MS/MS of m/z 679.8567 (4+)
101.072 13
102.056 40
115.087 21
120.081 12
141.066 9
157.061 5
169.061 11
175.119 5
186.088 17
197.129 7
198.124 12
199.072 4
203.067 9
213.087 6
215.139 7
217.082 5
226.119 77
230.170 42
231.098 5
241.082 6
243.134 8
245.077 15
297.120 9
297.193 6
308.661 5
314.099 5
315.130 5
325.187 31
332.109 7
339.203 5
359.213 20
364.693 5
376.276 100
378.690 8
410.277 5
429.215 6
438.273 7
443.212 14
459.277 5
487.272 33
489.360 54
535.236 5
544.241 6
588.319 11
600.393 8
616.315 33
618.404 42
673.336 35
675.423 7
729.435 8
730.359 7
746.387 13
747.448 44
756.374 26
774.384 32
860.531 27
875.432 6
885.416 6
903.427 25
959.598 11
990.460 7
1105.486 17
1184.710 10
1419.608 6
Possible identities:
#1 (tmt)-EQEGTESDEGQLPQVLEELK(tmt) - firm
Molecular formula: C110[13C]8H192N26[15N]2O44
Monoisotopic mass: 2715.3856 Da
Precursor error: +4.4 ppm
Share of listed intensity explained: 86%
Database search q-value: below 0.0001
Neutral mass: 2715.398 Da
Residues whose order the peaks leave open: E9-Q11, P13-Q14
Identified fragments: imm. Q = 101.072 | imm. E = 102.056 | internal-GQ = 186.088 | internal-PQ-CO = 198.124 | internal-ES-H2O = 199.072 | internal-SD = 203.067 | internal-TE-H2O = 213.087 | internal-LE-CO = 215.139 | internal-ES = 217.082 | internal-PQ = 226.119 | whole tag = 230.170 | internal-TE = 231.098 | internal-LE = 243.134 | internal-DE = 245.077 | internal-QEG-H2O = 297.120 | internal-ESD-H2O = 314.099 | internal-QEG = 315.130 | internal-PQV = 325.187 | internal-ESD = 332.109 | internal-QLP = 339.203 | b1+ = 359.213 | y1+ = 376.276 | internal-LPQV = 438.273 | a2+ = 459.277 | b2+ = 487.272 | y2+ = 489.360 | a3+ = 588.319 | y3-H2O+ = 600.393 | b3+ = 616.315 | y3+ = 618.404 | b4+ = 673.336 | y4-H2O+ = 729.435 | a5+ = 746.387 | y4+ = 747.448 | b5-H2O+ = 756.374 | b5+ = 774.384 | y5+ = 860.531 | a6+ = 875.432 | b6-H2O+ = 885.416 | b6+ = 903.427 | y6+ = 959.598 | b7+ = 990.460 | b8+ = 1105.486 | y8+ = 1184.710 | b11+ = 1419.608

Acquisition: Biological source: Mus musculus. Sample details: material: skeletal muscle. Cleavage enzyme: trypsin. Measurements were performed with Q Exactive HF as the instrument.